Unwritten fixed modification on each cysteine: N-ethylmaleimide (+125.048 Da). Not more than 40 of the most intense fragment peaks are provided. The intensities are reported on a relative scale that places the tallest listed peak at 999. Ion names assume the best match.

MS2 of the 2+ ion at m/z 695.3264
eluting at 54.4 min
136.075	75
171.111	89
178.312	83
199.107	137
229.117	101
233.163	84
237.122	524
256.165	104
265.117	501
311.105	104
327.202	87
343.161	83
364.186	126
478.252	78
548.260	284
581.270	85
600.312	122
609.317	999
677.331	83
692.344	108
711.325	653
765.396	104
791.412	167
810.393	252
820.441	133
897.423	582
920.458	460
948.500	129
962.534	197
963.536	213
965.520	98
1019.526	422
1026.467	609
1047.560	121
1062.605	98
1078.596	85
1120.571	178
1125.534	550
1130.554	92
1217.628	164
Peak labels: y6 548.26, y7 +Y 711.33, y8 +V 810.39, y9 +S 897.42, y10 +E 1026.47, y11 +V 1125.53, b2 +TY 265.12, b3 +V 364.19, a2 237.12, int. VE 229.12, Imm-Y 136.08
Shortlist:
1) TYVESVYGAMGGR - 99%
Modifications: none
Mass error: -0.9 ppm
Matched intensity: 46%
Residues the ladder does not order: T1-Y2, G8-R13
Probable co-eluting peptide: GNPTVEVDVTTEK, charge 2, m/z 694.85; its peaks: y4 478.25, y6 692.34, y7 791.41, y8 920.46, y9 1019.53, y10 1120.57, y11 1217.63

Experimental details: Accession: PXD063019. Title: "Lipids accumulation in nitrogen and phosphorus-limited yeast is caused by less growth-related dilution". The study covers Yarrowia lipolytica and Rhodotorula toruloides. Experimental condition: strain: IFO0880; material: cells; method: label-free data-dependent acquisition, Orbitrap Fusion Lumos. Digestion was done with trypsin. How were the ions fragmented? By HCD.